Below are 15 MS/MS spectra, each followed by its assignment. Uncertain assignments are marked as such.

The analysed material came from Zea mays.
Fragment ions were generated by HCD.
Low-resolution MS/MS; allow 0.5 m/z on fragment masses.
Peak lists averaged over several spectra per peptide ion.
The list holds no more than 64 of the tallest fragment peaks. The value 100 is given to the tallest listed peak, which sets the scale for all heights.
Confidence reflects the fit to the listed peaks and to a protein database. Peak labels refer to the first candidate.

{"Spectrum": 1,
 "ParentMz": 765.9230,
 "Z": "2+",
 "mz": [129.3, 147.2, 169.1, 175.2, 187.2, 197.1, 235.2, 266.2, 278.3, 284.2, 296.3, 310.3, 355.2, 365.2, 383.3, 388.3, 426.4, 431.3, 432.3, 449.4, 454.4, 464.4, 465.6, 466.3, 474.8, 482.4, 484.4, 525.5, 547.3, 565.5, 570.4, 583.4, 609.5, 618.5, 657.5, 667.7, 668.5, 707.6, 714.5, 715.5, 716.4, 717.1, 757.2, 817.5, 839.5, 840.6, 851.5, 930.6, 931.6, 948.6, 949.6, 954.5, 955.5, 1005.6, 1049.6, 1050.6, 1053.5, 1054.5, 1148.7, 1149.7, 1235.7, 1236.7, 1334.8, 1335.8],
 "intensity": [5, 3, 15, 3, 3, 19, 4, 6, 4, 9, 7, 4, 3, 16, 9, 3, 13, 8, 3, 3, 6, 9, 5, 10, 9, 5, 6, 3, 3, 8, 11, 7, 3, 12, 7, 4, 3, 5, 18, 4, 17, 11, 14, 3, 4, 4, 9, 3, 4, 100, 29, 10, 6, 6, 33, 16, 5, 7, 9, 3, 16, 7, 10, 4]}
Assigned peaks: a2 169.1 | y1 175.2 | b2 197.1 | b3-H2O 278.3 | b3 296.3 | a4 355.2 | b4-H2O 365.2 | b4 383.3 | y8++ 426.4 | a5 454.4 | b5-H2O 464.4 | y9++ 474.8 | b5 482.4 | y10++ 525.5 | b6-H2O 565.5 | y5 570.4 | b6 583.4 | y12++ 618.5 | y6 657.5 | y7 714.5 | y7 isotope 715.5 | y14++ 716.4 | parent-H2O++ 757.2 | b8 817.5 | y8 851.5 | y9-H2O 930.6 | y9-NH3 931.6 | y9 948.6 | y9 isotope 949.6 | y10 1049.6 | y10 isotope 1050.6 | y11 1148.7 | y11 isotope 1149.7 | y12 1235.7 | y12 isotope 1236.7 | y13 1334.8 | y13 isotope 1335.8
Candidate peptides:
#1 VPVSVTPHGSPLQGR, probability 0.99
Elemental formula: C67H111N21O20; Calculated mass: 1529.8314 Da; Intensity explained: 76%

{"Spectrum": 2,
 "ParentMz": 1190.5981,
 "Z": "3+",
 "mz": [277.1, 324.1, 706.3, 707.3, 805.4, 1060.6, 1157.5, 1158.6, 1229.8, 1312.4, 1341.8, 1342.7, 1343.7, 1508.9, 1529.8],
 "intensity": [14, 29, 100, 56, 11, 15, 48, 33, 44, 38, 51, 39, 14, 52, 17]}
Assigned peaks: y6 706.3 | y6 isotope 707.3 | y7 805.4 | y10 1060.6 | y11 1157.5 | y11 isotope 1158.6 | y25++ 1229.8 | b11 1312.4 | y13 1341.8 | y13 isotope 1342.7 | y15 1529.8
Candidate peptides:
#1 YDFEPLLAYLSSPSVSASLTSPSPPASVPAPEHR, probability 0.60

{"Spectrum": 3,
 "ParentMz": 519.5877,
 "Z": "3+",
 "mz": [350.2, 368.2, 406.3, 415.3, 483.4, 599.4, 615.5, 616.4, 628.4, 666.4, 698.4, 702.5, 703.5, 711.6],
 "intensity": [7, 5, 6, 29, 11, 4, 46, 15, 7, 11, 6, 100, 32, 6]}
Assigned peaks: y6 615.5 | y6 isotope 616.4 | y7 702.5 | y7 isotope 703.5
Candidate peptides:
#1 VQEHM[Oxidation]TLSSNPAAR, probability 0.60

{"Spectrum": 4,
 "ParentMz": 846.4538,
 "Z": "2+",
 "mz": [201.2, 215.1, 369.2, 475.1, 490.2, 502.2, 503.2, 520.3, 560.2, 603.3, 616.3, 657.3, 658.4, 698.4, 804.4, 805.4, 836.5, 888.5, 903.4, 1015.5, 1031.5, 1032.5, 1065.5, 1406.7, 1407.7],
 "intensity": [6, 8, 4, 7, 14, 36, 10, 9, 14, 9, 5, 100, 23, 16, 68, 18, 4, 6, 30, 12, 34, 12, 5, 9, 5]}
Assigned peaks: a5 520.3 | y6 560.2 | y7 657.3 | y7 isotope 658.4 | y8 804.4 | y8 isotope 805.4 | b8 888.5 | y9 903.4 | y10 1031.5 | y10 isotope 1032.5 | y13 1406.7 | y13 isotope 1407.7
Candidate peptides:
#1 VSVDFIQVFPAPTSGK, probability 0.90
Elemental formula: C79H122N18O23; Calculated mass: 1690.8930 Da; Intensity explained: 71%

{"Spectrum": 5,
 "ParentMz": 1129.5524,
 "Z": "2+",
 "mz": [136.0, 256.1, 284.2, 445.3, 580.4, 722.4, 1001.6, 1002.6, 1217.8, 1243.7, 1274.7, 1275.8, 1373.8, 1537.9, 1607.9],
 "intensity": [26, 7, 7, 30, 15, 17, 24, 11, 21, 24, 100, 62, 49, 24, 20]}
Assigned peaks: b6 722.4 | y9 1001.6 | y9 isotope 1002.6 | y11 1217.8 | y12 1274.7 | y12 isotope 1275.8 | y13 1373.8 | y15 1607.9
Candidate peptides:
#1 YNPFEAYVGSESIGDEIVIR, probability 0.90
Elemental formula: C102H152N24O34; Calculated mass: 2257.0903 Da; Intensity explained: 70%

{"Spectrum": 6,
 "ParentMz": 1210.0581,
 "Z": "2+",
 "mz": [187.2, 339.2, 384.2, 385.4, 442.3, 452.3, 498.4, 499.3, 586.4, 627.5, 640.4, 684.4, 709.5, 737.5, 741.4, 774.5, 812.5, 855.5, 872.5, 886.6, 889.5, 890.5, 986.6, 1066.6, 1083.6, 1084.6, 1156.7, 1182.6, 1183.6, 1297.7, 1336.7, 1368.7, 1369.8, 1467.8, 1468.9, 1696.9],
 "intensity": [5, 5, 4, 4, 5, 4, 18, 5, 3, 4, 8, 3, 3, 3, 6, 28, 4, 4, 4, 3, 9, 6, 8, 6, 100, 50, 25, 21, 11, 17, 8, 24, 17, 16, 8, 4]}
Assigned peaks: y3-NH3 384.2 | y4 498.4 | y4 isotope 499.3 | y5 627.5 | y11-H2O++ 640.4 | y6 774.5 | y7-NH3 872.5 | y7 889.5 | y7 isotope 890.5 | y8 986.6 | y9-NH3 1066.6 | y9 1083.6 | y9 isotope 1084.6 | y10 1182.6 | y10 isotope 1183.6 | y11 1297.7 | b13 1336.7 | y12 1368.7 | y12 isotope 1369.8 | y13 1467.8 | y13 isotope 1468.9
Candidate peptides:
#1 YFGDPGSDLVADVPPDFEPEPR, probability 0.90
Elemental formula: C110H155N25O37; Calculated mass: 2418.1016 Da; Intensity explained: 82%

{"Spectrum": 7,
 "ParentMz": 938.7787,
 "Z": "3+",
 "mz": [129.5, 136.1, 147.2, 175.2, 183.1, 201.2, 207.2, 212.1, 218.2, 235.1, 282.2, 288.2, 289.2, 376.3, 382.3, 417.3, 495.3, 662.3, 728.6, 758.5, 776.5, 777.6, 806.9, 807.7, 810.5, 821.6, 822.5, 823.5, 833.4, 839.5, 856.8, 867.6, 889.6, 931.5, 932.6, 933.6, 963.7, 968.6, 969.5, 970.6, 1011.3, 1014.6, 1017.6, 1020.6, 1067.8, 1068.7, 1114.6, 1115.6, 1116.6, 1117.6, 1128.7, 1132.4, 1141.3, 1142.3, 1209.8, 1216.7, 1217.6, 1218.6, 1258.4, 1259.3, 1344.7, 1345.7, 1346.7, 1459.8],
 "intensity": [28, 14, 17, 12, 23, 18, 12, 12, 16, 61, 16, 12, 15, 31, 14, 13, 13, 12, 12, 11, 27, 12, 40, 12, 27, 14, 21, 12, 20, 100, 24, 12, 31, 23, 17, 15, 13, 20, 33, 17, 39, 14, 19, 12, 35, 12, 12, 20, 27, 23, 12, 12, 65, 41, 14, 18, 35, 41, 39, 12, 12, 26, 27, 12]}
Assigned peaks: immonium Y 136.1 | y1 147.2 | b2-H2O 183.1 | b2 201.2 | y2 218.2 | b3-H2O 282.2 | y3 289.2 | y4 376.3 | y14++ 728.6 | y8-H2O 758.5 | y8 or b7-H2O 776.5 | y22+++ 806.9 | b8-H2O or y23-H2O+++ 833.4 | y23+++ 839.5 | y16++ 867.6 | y9 889.6 | b17++ 963.7 | y19++ 1011.3 | y10 1017.6 | y20++ 1067.8 | y21++ 1141.3 | y22++ 1209.8 | a11 1216.7 | y23++ 1258.4
Candidate peptides:
#1 VTVPHFLGDDYDDEGHQLSEAISAAK, probability 0.99
Elemental formula: C123H184N32O44; Calculated mass: 2813.3144 Da; Intensity explained: 45%

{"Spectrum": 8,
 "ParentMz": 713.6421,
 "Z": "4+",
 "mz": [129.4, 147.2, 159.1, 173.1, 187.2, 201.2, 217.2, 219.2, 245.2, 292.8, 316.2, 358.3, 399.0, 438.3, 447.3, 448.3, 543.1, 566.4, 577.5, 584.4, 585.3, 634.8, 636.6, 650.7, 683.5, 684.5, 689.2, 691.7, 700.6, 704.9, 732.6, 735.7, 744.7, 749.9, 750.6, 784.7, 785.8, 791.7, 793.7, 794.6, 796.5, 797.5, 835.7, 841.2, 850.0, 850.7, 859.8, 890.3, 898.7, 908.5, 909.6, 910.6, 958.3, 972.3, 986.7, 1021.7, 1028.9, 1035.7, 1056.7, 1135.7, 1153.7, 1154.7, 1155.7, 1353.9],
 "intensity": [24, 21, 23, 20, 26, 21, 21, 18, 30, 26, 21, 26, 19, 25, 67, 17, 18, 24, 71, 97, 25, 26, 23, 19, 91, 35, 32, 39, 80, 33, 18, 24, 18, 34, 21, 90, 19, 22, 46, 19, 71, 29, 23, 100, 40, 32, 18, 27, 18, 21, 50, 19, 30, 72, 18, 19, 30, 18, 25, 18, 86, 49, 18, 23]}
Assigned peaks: y1 147.2 | a2 159.1 | b2 187.2 | y2-NH3 245.2 | y6++ 292.8 | y3-NH3 316.2 | y8++ 399.0 | y5 447.3 | y5 isotope 448.3 | y6-H2O 566.4 | y11++ 577.5 | y6 584.4 | y6 isotope 585.3 | b11++ 636.6 | y7 683.5 | y7 isotope 684.5 | b12++ 700.6 | y20+++ 732.6 | b13++ 749.9 | b14-H2O++ 784.7 | b14++ 793.7 | y8 796.5 | y8 isotope 797.5 | b15++ 850.0 | y16++ 859.8 | b16++ 898.7 | b8 908.5 | y9 909.6 | y9 isotope 910.6 | b17++ 972.3 | b9 1021.7 | b18++ 1028.9 | y10 1056.7 | y11-H2O 1135.7 | y11 1153.7 | y11 isotope 1154.7 | y13 1353.9
Candidate peptides:
#1 VSLDLEHNLLHQVSLPFLIVHGGADK, probability 0.99
Elemental formula: C130H207N35O37; Calculated mass: 2850.5392 Da; Intensity explained: 67%

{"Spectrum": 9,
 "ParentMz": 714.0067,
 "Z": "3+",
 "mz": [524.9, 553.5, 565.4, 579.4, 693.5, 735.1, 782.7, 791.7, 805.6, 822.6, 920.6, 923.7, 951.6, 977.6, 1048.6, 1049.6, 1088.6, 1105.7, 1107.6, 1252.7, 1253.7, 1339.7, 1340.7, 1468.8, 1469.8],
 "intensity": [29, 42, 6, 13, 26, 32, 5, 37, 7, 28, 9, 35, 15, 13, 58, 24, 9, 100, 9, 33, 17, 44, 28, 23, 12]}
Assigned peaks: y8++ 524.9 | y9++ 553.5 | y4 579.4 | y5 693.5 | y12++ 735.1 | y13-H2O++ 782.7 | y13++ 791.7 | y6-NH3 805.6 | y6 822.6 | y15++ 923.7 | y7 951.6 | y8 1048.6 | y8 isotope 1049.6 | y9-NH3 1088.6 | y9 1105.7 | y10 1252.7 | y10 isotope 1253.7 | y11 1339.7 | y11 isotope 1340.7 | y12 1468.8 | y12 isotope 1469.8
Candidate peptides:
#1 YMTYLESFGPEENYLRK, probability 0.99
Elemental formula: C98H142N22O30S; Calculated mass: 2138.9983 Da; Intensity explained: 94%

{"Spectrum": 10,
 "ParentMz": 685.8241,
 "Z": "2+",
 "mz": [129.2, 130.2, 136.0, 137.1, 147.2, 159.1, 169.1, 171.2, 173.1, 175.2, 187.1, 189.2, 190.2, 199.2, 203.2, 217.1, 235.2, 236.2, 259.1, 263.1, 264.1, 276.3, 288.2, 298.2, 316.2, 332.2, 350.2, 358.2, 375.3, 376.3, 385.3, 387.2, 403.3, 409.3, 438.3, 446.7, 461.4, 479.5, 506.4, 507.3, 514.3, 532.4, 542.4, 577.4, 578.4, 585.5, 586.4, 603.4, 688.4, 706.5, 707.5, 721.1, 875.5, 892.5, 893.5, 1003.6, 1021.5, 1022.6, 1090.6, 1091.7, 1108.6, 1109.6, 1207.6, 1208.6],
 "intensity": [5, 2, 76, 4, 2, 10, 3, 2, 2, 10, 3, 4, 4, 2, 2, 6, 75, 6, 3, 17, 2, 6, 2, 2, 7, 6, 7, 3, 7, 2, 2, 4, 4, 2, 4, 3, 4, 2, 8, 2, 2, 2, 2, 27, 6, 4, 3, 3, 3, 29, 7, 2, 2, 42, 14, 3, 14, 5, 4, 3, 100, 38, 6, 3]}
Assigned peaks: immonium W 159.1 | y1 175.2 | a2 235.2 | y2-NH3 259.1 | b2 263.1 | y2 276.3 | b3-H2O 332.2 | b3 350.2 | y3-NH3 358.2 | y3 375.3 | y3 isotope 376.3 | b4-H2O 461.4 | y4 506.4 | y4 isotope 507.3 | y5 577.4 | y5 isotope 578.4 | y6-H2O 688.4 | y6 706.5 | y6 isotope 707.5 | y7-NH3 875.5 | y7 892.5 | y7 isotope 893.5 | y8-H2O 1003.6 | y8 1021.5 | y8 isotope 1022.6 | y9-H2O 1090.6 | y9-H2O isotope 1091.7 | y9 1108.6 | y9 isotope 1109.6 | y10 1207.6 | y10 isotope 1208.6
Candidate peptides:
#1 YVSEWEAMVTR, probability 0.99
Elemental formula: C61H91N15O19S; Calculated mass: 1369.6336 Da; Intensity explained: 73%

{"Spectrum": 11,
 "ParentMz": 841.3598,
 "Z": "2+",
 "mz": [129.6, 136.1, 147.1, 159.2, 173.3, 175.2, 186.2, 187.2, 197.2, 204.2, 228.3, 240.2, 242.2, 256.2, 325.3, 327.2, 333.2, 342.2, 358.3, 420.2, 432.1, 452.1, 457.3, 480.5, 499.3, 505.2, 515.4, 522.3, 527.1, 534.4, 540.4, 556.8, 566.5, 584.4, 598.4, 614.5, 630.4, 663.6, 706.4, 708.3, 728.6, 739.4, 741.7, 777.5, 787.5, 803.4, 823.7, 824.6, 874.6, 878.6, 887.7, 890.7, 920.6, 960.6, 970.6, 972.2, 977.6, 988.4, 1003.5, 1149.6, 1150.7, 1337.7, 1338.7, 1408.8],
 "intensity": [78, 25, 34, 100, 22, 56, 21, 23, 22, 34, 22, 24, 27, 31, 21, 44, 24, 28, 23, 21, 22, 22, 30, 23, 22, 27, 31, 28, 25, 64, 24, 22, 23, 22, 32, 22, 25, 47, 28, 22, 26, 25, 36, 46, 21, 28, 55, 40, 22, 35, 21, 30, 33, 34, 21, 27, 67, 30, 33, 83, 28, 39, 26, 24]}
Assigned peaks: y1 147.1 | y2-H2O 186.2 | y2-NH3 187.2 | y2 204.2 | b2-H2O 256.2 | b3-H2O 327.2 | y3 333.2 | y4 420.2 | y9-H2O++ 480.5 | a5 505.2 | y5 534.4 | y6 663.6 | y15-H2O++ 739.4 | y7 777.5 | y8 890.7 | y9 977.6 | y11 1149.6 | y11 isotope 1150.7 | y13 1337.7 | y13 isotope 1338.7 | y14 1408.8
Candidate peptides:
#1 WSAGMGDSLNENSEGK, probability 0.99
Elemental formula: C68H104N20O28S; Calculated mass: 1680.7050 Da; Intensity explained: 37%

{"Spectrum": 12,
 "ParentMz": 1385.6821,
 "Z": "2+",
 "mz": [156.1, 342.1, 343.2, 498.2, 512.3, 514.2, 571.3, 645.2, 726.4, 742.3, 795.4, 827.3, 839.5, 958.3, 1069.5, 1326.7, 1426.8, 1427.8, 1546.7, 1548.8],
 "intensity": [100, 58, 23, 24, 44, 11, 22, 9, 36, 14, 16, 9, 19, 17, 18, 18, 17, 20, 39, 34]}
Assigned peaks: y1 156.1 | y3 342.1 | b4 498.2 | y5 512.3 | y7 726.4 | b6 742.3 | y8 839.5 | b11-H2O 1326.7 | y14 1426.8
Candidate peptides:
#1 WPDVDESWESLTSGITQLLTGISVH, probability 0.90
Elemental formula: C124H188N30O42; Calculated mass: 2769.3497 Da; Intensity explained: 60%

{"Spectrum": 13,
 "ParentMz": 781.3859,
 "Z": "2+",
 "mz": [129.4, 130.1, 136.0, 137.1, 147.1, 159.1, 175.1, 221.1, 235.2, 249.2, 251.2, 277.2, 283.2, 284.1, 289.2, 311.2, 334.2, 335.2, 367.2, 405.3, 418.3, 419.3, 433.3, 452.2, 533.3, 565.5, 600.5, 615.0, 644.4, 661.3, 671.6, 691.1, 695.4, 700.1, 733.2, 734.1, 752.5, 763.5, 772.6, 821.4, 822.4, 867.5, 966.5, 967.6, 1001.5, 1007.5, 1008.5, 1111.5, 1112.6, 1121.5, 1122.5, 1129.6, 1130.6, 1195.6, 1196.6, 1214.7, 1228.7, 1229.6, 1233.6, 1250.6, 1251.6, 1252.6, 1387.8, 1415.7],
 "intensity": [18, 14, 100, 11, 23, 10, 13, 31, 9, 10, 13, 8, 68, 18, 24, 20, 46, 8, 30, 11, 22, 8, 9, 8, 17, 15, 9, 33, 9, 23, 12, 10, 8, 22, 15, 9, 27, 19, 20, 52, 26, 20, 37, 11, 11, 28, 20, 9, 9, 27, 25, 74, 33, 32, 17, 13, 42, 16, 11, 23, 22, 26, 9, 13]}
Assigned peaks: y1-NH3 130.1 | y1 147.1 | b2 221.1 | b3 334.2 | y3 367.2 | a4 405.3 | b4 433.3 | y9++ 565.5 | y10++ 615.0 | y11++ 671.6 | b6 695.4 | y12++ 700.1 | y6 752.5 | parent-H2O++ 772.6 | y7 867.5 | y8 966.5 | y8 isotope 967.6 | y9-H2O 1111.5 | y9-NH3 1112.6 | y9 1129.6 | y9 isotope 1130.6 | b10 1195.6 | b10 isotope 1196.6 | y10 1228.7 | y10 isotope 1229.6 | b11 1252.6 | b12 1415.7
Candidate peptides:
#1 YGIVYVDRNDGYK, probability 0.99
Elemental formula: C71H104N18O22; Calculated mass: 1560.7573 Da; Intensity explained: 46%

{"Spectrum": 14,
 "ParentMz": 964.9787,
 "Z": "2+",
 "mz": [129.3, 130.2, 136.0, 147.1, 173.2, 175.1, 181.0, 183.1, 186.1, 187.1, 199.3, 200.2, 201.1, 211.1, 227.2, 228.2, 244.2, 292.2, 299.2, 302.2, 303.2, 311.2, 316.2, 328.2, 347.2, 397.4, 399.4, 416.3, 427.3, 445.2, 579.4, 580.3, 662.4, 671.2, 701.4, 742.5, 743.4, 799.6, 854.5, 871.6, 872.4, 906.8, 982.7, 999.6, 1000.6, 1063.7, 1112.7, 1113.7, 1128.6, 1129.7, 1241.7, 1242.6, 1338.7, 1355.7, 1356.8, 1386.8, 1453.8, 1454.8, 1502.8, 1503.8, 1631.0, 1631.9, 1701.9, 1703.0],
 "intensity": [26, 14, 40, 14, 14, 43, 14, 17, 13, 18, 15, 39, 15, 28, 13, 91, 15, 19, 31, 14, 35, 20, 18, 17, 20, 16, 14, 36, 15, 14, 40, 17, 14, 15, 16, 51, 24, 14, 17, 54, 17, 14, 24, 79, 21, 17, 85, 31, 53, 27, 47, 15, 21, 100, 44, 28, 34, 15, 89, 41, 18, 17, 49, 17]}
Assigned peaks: immonium Y 136.0 | y1 175.1 | a2 200.2 | b2-NH3 211.1 | b2 228.2 | b3 299.2 | y2 303.2 | a4 or y3-NH3 399.4 | y3 416.3 | b4 427.3 | y4 579.4 | y4 isotope 580.3 | y5 742.5 | y5 isotope 743.4 | y6-NH3 854.5 | y6 871.6 | y6 isotope 872.4 | y7 999.6 | y7 isotope 1000.6 | y8 1112.7 | y8 isotope 1113.7 | y9 1241.7 | y9 isotope 1242.6 | y10-NH3 1338.7 | y10 1355.7 | y10 isotope 1356.8 | y11 1502.8 | y11 isotope 1503.8 | y12 1631.0 | y12 isotope 1631.9 | y13 1701.9 | y13 isotope 1703.0
Candidate peptides:
#1 VQAQFNELQEYYLQR, probability 0.99
Elemental formula: C87H129N23O27; Calculated mass: 1927.9428 Da; Intensity explained: 68%

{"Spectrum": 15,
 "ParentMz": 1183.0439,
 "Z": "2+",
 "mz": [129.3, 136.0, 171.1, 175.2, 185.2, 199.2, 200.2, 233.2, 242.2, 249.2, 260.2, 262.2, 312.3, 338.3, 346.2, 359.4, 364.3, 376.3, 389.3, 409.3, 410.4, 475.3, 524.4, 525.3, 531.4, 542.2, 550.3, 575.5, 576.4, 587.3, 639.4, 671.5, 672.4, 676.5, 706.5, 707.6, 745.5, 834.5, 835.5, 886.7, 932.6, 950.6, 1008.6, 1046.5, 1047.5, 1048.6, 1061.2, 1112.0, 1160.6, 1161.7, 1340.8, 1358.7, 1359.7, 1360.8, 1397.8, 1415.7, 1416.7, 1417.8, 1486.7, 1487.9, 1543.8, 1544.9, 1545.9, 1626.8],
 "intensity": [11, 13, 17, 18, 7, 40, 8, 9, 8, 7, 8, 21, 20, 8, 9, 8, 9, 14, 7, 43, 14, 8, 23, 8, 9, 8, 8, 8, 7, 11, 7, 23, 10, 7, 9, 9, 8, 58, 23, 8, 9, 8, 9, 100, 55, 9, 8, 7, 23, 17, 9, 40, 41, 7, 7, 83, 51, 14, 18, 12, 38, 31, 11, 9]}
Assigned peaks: a2 171.1 | y1 175.2 | b2 199.2 | y2 262.2 | b3 312.3 | y3 409.3 | y3 isotope 410.4 | y4 524.4 | y4 isotope 525.3 | y5 671.5 | y5 isotope 672.4 | y6 834.5 | y6 isotope 835.5 | b9-H2O 932.6 | b9 950.6 | y8 1046.5 | y8 isotope 1047.5 | y9 1160.6 | y9 isotope 1161.7 | y11 1358.7 | y11 isotope 1359.7 | y12-H2O 1397.8 | y12 1415.7 | y13 1486.7 | y13 isotope 1487.9 | y14 1543.8 | y14 isotope 1544.9
Candidate peptides:
#1 VVLFDTM[Oxidation]GAGPTNPDYFDFSR, probability 0.99
Elemental formula: C107H153N25O34S; Calculated mass: 2364.0732 Da; Intensity explained: 69%